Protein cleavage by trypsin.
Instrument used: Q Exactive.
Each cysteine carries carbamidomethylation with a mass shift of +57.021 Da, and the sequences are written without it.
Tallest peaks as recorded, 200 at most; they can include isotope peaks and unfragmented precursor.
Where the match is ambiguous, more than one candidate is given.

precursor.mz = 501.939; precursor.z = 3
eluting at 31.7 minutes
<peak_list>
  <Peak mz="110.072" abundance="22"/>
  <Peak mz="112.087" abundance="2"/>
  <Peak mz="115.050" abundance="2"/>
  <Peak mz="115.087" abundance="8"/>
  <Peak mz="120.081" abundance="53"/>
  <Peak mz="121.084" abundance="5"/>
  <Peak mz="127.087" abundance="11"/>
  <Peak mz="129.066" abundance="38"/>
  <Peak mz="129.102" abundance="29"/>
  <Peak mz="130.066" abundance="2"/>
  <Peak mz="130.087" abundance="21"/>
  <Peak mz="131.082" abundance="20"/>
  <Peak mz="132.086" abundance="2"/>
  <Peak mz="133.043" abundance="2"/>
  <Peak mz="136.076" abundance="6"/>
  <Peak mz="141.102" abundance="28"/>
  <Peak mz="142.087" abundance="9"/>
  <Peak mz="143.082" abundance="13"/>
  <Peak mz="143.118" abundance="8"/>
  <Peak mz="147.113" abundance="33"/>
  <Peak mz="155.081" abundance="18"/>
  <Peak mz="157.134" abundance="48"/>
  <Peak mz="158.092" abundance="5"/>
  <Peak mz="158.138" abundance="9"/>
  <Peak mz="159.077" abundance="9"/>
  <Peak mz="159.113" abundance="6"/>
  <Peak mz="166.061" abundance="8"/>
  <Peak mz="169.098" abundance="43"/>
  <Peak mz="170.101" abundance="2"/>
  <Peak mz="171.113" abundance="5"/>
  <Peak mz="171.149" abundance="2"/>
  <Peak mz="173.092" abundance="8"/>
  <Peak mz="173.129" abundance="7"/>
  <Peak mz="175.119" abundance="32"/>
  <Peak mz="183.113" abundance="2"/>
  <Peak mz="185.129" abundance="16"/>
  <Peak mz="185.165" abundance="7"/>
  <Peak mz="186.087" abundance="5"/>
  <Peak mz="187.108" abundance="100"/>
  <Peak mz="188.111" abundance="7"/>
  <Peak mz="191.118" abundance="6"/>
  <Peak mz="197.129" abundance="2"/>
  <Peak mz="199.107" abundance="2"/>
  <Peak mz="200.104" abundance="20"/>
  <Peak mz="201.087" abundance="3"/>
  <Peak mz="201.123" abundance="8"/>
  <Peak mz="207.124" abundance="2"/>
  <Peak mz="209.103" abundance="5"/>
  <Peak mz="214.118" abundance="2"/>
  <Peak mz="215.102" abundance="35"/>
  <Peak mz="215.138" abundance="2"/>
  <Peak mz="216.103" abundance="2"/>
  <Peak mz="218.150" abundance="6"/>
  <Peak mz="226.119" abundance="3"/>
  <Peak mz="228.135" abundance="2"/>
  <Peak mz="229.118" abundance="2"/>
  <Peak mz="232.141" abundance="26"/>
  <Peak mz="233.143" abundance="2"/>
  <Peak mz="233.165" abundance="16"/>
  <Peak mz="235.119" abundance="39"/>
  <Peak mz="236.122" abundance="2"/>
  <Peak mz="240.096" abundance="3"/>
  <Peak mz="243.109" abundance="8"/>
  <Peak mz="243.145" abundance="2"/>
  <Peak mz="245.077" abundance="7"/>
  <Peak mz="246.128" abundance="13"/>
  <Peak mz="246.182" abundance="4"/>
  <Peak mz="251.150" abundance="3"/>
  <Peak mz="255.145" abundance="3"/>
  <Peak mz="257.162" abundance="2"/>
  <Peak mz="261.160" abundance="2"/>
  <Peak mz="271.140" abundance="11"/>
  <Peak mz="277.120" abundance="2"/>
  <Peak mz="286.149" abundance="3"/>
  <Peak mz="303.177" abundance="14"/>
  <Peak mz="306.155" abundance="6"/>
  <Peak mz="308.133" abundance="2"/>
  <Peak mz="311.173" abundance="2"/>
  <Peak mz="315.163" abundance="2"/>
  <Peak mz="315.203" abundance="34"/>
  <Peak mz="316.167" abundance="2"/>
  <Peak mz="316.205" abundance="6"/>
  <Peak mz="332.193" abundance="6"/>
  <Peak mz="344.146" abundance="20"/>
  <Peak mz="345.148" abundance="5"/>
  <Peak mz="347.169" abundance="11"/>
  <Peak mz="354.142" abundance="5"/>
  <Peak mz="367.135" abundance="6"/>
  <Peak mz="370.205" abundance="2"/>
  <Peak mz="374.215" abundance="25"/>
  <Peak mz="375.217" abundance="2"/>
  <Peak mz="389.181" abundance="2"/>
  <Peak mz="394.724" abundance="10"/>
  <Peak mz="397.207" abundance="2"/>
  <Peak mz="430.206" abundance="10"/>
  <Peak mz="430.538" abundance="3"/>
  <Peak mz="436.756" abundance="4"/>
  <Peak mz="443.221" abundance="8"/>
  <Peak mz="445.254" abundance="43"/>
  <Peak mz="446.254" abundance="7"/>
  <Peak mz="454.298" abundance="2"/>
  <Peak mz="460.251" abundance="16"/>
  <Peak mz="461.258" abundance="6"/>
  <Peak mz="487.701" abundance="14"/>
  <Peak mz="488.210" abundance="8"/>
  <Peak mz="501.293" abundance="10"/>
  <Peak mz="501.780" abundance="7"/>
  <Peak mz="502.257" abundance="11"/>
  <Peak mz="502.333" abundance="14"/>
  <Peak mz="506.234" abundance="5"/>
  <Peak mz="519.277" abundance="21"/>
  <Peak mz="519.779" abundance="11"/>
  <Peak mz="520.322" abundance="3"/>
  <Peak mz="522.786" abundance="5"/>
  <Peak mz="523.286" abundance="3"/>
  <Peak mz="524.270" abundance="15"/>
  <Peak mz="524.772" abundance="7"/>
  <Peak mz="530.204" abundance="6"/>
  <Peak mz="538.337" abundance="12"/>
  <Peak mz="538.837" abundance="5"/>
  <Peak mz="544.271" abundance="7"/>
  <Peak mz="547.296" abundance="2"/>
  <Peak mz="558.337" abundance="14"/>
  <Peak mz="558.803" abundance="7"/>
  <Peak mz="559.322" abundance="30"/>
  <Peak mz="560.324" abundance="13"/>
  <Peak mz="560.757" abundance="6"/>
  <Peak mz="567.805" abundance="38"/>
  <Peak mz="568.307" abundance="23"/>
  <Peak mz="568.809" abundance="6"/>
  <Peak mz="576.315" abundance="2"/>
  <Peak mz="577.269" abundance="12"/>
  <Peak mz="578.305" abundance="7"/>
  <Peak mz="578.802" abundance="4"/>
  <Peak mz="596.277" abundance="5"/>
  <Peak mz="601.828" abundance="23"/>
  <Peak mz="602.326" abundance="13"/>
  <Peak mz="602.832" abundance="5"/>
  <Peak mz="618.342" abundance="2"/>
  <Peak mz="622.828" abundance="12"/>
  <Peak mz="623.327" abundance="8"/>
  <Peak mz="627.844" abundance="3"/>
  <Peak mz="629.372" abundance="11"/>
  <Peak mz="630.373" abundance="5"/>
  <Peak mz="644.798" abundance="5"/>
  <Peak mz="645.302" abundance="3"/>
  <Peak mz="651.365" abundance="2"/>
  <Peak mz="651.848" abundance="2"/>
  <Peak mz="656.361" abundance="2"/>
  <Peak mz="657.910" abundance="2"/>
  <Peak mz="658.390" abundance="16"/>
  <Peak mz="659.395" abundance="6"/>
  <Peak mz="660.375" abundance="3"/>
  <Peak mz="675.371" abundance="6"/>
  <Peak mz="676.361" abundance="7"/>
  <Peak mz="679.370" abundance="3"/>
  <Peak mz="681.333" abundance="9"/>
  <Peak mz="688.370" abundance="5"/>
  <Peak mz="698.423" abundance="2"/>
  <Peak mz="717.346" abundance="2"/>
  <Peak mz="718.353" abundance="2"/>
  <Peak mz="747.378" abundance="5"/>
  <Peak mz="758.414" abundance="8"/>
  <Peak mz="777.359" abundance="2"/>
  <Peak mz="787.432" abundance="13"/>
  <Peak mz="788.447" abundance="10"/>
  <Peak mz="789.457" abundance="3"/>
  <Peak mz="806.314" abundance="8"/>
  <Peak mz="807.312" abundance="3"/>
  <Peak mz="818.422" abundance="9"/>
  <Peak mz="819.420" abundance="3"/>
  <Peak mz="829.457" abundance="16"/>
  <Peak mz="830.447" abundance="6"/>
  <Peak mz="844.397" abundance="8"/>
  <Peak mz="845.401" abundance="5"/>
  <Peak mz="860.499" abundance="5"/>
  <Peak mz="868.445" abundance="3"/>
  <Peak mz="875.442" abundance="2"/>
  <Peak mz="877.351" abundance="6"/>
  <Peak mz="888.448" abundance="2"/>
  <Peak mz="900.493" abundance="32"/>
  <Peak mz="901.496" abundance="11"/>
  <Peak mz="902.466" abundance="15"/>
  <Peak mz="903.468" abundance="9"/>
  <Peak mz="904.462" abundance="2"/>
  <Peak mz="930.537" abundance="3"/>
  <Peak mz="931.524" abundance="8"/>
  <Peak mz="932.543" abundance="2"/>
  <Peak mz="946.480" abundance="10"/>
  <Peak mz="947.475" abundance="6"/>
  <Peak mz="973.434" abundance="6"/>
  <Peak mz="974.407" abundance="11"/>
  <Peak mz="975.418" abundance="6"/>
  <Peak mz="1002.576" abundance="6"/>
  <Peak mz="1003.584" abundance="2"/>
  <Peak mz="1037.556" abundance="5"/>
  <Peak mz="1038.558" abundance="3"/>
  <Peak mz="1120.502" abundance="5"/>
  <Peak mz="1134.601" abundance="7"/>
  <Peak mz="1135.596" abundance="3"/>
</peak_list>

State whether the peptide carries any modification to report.
No modifications to list.

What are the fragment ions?
175.119 (y1), 232.141 (y2), 303.177 (y3), 374.215 (y4), 445.254 (y5), 558.337 (y6), 629.372 (y7), 758.414 (y8), 829.457 (y9), 900.493 (y10), 1037.556 (y11), 519.277 (y11^2+), 1134.601 (y12), 567.805 (y12^2+), 688.370 (y15^2+), 129.066 (b2), 200.104 (b3), 271.140 (b4), 370.205 (b5), 875.442 (b10), 946.480 (b11), 158.092 (y1-NH3), 286.149 (y3-NH3), 558.803 (y12-H2O^2+), 679.370 (y15-H2O^2+), 243.145 (a4), 214.118 (int(AAA)), 306.155 (int(PHA)), 506.234 (int(PHAAE)), 577.269 (int(PHAAEA)), 110.072 (imm. H), 112.087 (imm. R-NH3), 233.143 (y2 M+1), 375.217 (y4 M+1), 446.254 (y5 M+1), 519.779 (y11^2+ M+1), 568.307 (y12^2+ M+1), 568.809 (y12^2+ M+2), 630.373 (y7 M+1), 901.496 (y10 M+1), 1038.558 (y11 M+1), 1135.596 (y12 M+1)

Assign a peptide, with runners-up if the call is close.
GAAAVPHAAEAIAAAGR
Estimated confidence: confident
Probably co-isolated: DVPAFEYHNDPAK (3+), giving 147.113 (y1), 215.102 (b2), 218.150 (y2), 315.203 (y3), 544.271 (y5), 681.333 (y6), 844.397 (y7), 973.434 (y8), 1120.502 (y9)